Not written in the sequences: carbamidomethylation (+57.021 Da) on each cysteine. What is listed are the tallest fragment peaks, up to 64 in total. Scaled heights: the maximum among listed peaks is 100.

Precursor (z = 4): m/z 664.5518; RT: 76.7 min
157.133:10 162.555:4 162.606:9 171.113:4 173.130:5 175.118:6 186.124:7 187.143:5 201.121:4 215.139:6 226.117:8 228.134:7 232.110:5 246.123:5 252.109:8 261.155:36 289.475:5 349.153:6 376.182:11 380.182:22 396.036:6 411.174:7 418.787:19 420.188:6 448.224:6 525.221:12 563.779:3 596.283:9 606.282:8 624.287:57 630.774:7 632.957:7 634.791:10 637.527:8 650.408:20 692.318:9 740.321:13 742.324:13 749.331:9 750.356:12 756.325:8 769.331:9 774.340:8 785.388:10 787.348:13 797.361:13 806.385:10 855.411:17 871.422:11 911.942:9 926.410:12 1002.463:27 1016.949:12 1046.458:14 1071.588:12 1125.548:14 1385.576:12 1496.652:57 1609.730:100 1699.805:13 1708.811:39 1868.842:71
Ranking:
1. SWHNVYCVINNHEMGFYKDNK	0.99
Molecular formula: C118H167N33O34S2 | Intensity explained: 58% | Bonds covered: 12 of 20 | Order not shown by the fragments: S1-H3, H12-E13, G15-K18, N20-K21
Ion assignments:
261.155,y2
376.182,y3
871.422,y7
1002.463,y8
634.791,y10^2+
1496.652,y12
1609.730,y13
1708.811,y14
1868.842,y15
411.174,b3
525.221,b4
624.287,b5
787.348,b6
1046.458,b8
740.321,y12-NH3^2+
926.410,y15-NH3^2+
606.282,b5-H2O
769.331,b6-H2O
246.123,a2
228.134,internal IN
252.109,internal HN

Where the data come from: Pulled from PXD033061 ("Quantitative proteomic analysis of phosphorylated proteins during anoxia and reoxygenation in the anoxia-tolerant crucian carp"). Biological source: Carassius carassius. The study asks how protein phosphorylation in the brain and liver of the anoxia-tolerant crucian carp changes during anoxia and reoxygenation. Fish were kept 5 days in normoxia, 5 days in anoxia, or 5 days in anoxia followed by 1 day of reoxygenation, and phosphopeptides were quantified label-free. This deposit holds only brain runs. Sample conditions: material: brain; extract: phosphopeptides (TiO2 enrichment). Proteolysis was carried out with trypsin. These spectra were measured on Q Exactive.